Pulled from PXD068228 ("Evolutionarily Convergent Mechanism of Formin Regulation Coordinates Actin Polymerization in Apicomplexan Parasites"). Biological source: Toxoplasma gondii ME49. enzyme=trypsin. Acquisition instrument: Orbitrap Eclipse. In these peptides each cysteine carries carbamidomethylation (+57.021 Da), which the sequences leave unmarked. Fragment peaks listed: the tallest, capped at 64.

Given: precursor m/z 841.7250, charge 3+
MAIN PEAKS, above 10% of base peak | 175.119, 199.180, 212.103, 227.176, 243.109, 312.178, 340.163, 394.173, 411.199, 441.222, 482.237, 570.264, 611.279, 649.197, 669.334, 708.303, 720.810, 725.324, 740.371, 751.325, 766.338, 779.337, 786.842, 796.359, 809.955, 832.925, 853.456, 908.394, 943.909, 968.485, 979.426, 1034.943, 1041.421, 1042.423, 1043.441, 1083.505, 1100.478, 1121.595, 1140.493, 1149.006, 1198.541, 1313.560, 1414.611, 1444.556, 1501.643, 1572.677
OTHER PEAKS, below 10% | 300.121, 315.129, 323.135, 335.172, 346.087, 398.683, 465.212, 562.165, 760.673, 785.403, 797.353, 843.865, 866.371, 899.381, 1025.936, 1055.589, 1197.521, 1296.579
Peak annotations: 175.119 = y(1), 199.180 = a(2), 212.103 = int PN, 227.176 = b(2), 243.109 = int NQ, 312.178 = y(2), 315.129 = int AEN, 335.172 = y(5) 2+, 340.163 = int PNQ, 346.087 = int DDD, 411.199 = int PNQA, 441.222 = y(3), 482.237 = int PNQAA, 570.264 = y(4), 611.279 = int PNQAAE, 669.334 = y(5), 740.371 = y(6), 751.325 = y(13) 2+, 766.338 = y(21) 3+, 786.842 = y(14) 2+, 843.865 = y(15) 2+, 853.456 = y(7), 899.381 = y(16)-H2O 2+, 908.394 = y(16) 2+, 943.909 = y(17) 2+, 968.485 = y(8), 979.426 = y(18) 2+, 1034.943 = y(19)-NH3 2+, 1043.441 = y(19) 2+, 1083.505 = y(9), 1100.478 = y(20) 2+, 1140.493 = y(21)-NH3 2+, 1149.006 = y(21) 2+, 1198.541 = y(10), 1313.560 = y(11), 1414.611 = y(12), 1501.643 = y(13), 1572.677 = y(14)
Match: LLPNQAAENASTDDDDLAVEEHR
Chance of being right: 99%
Not ruled out: nothing close
Precursor mass error: +0.4 ppm | Share of listed intensity explained: 73% | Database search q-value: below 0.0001 | From protein: Transmembrane protein (TGME49_272380, S8F4Z2) | Residues: 266-288 | Organism: Toxoplasma gondii | Observed mass: 2522.153 Da | Order taken from the database: none